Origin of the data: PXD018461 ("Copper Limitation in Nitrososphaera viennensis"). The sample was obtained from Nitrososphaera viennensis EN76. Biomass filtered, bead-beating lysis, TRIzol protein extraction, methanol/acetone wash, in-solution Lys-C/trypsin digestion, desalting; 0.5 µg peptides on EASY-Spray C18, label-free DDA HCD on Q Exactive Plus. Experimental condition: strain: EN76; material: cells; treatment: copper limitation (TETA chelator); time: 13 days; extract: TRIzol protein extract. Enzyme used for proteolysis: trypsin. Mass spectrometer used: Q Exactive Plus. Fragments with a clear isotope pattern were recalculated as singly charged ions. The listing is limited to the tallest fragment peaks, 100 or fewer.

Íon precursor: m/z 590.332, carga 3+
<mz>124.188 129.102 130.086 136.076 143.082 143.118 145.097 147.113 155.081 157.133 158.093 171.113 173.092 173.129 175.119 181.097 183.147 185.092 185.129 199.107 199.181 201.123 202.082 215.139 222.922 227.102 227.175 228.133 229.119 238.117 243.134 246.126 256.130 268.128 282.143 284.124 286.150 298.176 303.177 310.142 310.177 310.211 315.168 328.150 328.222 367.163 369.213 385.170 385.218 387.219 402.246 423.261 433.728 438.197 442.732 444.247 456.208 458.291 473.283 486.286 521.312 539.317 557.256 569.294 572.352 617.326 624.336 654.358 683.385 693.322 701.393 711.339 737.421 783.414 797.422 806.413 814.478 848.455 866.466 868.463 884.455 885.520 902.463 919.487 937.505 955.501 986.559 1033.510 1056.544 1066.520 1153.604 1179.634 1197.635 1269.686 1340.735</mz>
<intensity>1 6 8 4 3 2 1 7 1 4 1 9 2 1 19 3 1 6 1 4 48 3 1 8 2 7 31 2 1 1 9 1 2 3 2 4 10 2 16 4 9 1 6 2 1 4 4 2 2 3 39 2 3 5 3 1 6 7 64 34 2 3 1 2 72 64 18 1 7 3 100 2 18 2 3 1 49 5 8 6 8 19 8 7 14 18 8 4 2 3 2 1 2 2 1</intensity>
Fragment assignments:
y1+: 175.119
y2+: 303.177
y3+: 402.246
y4+: 473.283
y5+: 572.352
y6+: 701.393
y7+: 814.478
y8+: 885.520
y9+: 986.559
y12+: 1269.686
y13+: 1340.735
b2+: 227.175
b3+: 328.222
b8+: 783.414
b10+: 955.501
b12+: 1197.635
y1-NH3+: 158.093
y2-NH3+: 286.150
y3-NH3+: 385.218
y6-H2O+: 683.385
b3-H2O+: 310.211
b6-H2O+: 539.317
b9-H2O+: 866.466
b10-H2O+: 937.505
b12-H2O+: 1179.634
a2+: 199.181
internal VA-CO: 143.118
internal TA-CO: 145.097
internal GP: 155.081
internal AI-CO: 157.133
internal VA: 171.113
internal TA: 173.092
internal AI: 185.129
internal PE-CO: 199.107
internal EV-CO: 201.123
internal LT: 215.139
internal PE: 227.102
internal VQ: 228.133
internal EV: 229.119
internal IE: 243.134
internal GPE: 284.124
internal PET-H2O: 310.142
internal PET: 328.150
internal GPET: 385.170
Peptide: ILTTAGPETAIEVAVQR
How sure: firm
Molecular formula: C77H133N21O26 | Monoisotopic mass: 1767.9731 Da | Explained intensity: 67% | Bonds covered: 13 of 16 | Source protein: Putative signal transduction protein with CBS domains (NVIE_006340, A0A060HDR3) | Position in protein: 97-113